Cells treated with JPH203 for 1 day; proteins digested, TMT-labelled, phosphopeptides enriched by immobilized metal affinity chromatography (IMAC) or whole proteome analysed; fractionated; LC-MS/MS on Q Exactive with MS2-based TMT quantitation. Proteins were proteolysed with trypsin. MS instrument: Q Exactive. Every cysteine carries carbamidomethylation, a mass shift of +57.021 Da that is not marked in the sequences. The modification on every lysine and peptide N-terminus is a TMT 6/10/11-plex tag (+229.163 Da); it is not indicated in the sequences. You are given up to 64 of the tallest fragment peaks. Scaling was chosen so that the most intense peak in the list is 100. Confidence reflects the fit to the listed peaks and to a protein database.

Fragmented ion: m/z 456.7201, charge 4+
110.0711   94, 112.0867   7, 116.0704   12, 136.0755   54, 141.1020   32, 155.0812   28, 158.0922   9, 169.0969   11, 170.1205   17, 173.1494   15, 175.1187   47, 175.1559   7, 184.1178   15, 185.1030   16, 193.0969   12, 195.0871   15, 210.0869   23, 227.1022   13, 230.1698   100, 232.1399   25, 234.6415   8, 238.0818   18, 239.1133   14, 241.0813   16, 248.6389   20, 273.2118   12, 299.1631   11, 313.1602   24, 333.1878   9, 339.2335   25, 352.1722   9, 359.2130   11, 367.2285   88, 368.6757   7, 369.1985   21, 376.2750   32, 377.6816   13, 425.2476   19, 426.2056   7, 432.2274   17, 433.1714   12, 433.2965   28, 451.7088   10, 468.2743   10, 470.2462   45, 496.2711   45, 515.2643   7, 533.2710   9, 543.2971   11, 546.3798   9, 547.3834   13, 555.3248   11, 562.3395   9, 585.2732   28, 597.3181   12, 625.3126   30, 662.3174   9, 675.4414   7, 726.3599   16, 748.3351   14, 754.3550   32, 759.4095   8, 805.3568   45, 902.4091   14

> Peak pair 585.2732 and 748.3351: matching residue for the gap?
gap=163.0619; residue=tyrosine (Y); residue mass=163.0633

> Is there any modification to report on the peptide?
Yes, the peptide bears deamidation on Q4.

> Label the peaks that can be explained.
175.1187 y1
232.1399 y2
369.1985 y3
185.1030 y3(2+)
470.2462 y4
585.2732 y5
748.3351 y6
805.3568 y7
902.4091 y8
451.7088 y8(2+)
367.2285 b1
184.1178 b1(2+)
496.2711 b2
248.6389 b2(2+)
625.3126 b3
313.1602 b3(2+)
754.3550 b4
377.6816 b4(2+)
426.2056 b5(2+)
158.0922 y1-17
352.1722 y3-17
368.6757 b4-18(2+)
339.2335 a1
468.2743 a2
597.3181 a3
726.3599 a4
141.1020 internal PA-28
155.0812 internal PG
169.0969 internal PA
195.0871 internal HG
227.1022 internal Q(+0.98)P
239.1133 internal TH
433.1714 internal PGYD
110.0711 immonium H
112.0867 immonium R-17
136.0755 immonium Y
230.1698 cleaved tag

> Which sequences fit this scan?
- HEEQ(+0.98)PAPGYDTHGR 0.99

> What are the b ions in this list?
b1, b2, b3, b4 and b5.

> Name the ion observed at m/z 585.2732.
m/z 585.2732, ion y5, the last 5 residues (DTHGR), charge 1+.

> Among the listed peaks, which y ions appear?
y1, y2, y3, y4, y5, y6, y7 and y8.